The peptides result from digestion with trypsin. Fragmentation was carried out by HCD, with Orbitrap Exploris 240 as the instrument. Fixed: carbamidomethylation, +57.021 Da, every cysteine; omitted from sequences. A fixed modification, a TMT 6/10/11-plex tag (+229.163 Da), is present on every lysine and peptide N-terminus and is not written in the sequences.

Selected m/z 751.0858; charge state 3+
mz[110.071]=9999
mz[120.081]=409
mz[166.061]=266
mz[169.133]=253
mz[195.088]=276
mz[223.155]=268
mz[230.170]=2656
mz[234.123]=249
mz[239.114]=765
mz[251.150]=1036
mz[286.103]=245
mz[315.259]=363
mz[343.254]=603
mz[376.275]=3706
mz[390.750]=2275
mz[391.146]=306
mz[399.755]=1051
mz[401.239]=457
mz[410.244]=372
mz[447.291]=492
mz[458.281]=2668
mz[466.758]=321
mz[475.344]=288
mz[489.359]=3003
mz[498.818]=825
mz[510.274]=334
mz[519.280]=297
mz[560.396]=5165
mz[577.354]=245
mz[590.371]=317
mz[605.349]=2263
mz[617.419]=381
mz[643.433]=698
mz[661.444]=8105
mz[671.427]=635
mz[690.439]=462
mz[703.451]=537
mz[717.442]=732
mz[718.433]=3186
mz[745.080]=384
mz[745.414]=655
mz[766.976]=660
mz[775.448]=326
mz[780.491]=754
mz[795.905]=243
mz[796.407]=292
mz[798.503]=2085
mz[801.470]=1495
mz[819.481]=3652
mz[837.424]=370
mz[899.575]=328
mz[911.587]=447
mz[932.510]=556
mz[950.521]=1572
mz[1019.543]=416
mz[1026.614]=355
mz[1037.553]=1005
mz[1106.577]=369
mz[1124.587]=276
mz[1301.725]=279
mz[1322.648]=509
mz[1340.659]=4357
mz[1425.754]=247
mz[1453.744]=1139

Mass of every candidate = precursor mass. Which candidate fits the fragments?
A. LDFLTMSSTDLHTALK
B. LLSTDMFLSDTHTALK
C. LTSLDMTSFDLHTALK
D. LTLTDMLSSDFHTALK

Answer: A

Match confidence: confident, 99%
Assignments: {"376.275": "y1", "489.359": "y2", "560.396": "y3", "661.444": "y4", "798.503": "y5", "399.755": "y5^2+", "911.587": "y6", "1026.614": "y7", "1301.725": "y10", "343.254": "b1", "458.281": "b2", "605.349": "b3", "718.433": "b4", "819.481": "b5", "950.521": "b6", "1037.553": "b7", "1124.587": "b8", "1340.659": "b10", "1453.744": "b11", "795.905": "b12^2+", "643.433": "y4-18", "780.491": "y5-18", "390.750": "y5-18^2+", "447.291": "y6-18^2+", "801.470": "b5-18", "932.510": "b6-18", "1019.543": "b7-18", "1106.577": "b8-18", "1322.648": "b10-18", "837.424": "b13-18^2+", "315.259": "a1", "577.354": "a3", "690.439": "a4", "1425.754": "a11", "745.080": "prec-18^3+", "745.414": "prec-17^3+", "223.155": "int(LH-28)", "239.114": "int(HT)", "251.150": "int(LH)", "391.146": "int(SSTD)", "110.071": "imm(H)", "120.081": "imm(F)", "230.170": "cleaved tag", "796.407": "b12^2+ isotope"}